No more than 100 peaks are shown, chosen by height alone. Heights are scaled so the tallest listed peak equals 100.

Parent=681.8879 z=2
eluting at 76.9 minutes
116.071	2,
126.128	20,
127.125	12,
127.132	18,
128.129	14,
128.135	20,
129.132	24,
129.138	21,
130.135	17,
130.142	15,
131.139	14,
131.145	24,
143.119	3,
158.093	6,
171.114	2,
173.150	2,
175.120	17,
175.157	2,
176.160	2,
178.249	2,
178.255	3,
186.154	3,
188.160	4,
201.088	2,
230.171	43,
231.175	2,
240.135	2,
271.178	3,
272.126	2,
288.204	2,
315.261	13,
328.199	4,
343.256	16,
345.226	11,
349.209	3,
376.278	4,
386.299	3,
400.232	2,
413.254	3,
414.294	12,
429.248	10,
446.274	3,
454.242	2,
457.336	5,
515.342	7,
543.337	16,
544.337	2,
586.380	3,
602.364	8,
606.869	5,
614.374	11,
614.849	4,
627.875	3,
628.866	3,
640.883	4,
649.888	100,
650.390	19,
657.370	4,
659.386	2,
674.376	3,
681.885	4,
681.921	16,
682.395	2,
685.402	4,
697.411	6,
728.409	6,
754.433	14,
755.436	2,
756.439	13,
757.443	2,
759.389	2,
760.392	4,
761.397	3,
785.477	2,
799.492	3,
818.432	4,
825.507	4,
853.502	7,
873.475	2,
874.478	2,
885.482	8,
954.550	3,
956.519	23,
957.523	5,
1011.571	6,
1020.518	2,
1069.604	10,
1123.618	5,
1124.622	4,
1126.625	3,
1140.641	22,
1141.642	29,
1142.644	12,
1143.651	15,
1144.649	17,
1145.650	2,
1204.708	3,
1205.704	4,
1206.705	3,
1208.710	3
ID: (tmt)-LAEAM(ox)GVTGLR (secure)
Calculated mass: 1361.7540 Da
Error: +5.3 ppm
Cleavages seen: 10 of 10
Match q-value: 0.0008
Source protein: Acetolactate synthase (Dhaf_3617, B8FQU7)
Protein positions: 503-513
Protein's organism: Desulfitobacterium hafniense
Explained peaks:
- 649.888: precursor-CH4SO^2
- 230.171: whole tag
- 131.145: reporter ion
- 129.132: reporter ion
- 956.519: y(10)-CH4SO
- 129.138: reporter ion
- 126.128: reporter ion
- 128.135: reporter ion
- 650.390: precursor-CH4SO^2 M+1
- 127.132: reporter ion
- 175.120: y(1)
- 130.135: reporter ion
- 343.256: b(1)
- 543.337: b(3)
- 130.142: reporter ion
- 128.129: reporter ion
- 754.433: b(6)-CH4SO
- 131.139: reporter ion
- 756.439: y(8)-CH4SO
- 315.261: a(1)
- 127.125: reporter ion
- 414.294: b(2)
- 345.226: y(3)
- 614.374: b(4)
- 429.248: y(4)-NH3
- 602.364: y(6)
- 885.482: y(9)-CH4SO
- 515.342: a(3)
- 853.502: b(7)-CH4SO
- 158.093: y(1)-NH3
- 697.411: b(5)-CH4SO
- 1011.571: b(9)-CH4SO
- 957.523: y(10)-CH4SO M+1
- 685.402: y(7)-CH4SO
- 681.885: precursor^2
- 818.432: b(6)
- 328.199: y(3)-NH3
- 954.550: b(8)-CH4SO
- 271.178: y(2)-NH3
- 586.380: a(4)
- 386.299: a(2)
- 446.274: y(4)
- 757.443: y(8)-CH4SO M+1
- 755.436: b(6)-CH4SO M+1
- 288.204: y(2)
- 272.126: internal AEA
- 1020.518: y(10)
- 544.337: b(3) M+1
- 231.175: whole tag M+1

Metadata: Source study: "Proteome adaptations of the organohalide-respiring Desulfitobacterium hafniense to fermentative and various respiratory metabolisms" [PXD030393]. The sample was sourced from Desulfitobacterium hafniense DCB-2. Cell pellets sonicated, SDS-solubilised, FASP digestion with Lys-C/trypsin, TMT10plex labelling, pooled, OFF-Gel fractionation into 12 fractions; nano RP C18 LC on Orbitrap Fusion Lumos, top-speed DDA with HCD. Conditions of this sample: strain: DCB-2; material: cells; extract: OFF-Gel peptide fraction; fraction: 06. Digestion enzyme: trypsin. How were the spectra acquired? On Orbitrap Fusion Lumos, using HCD.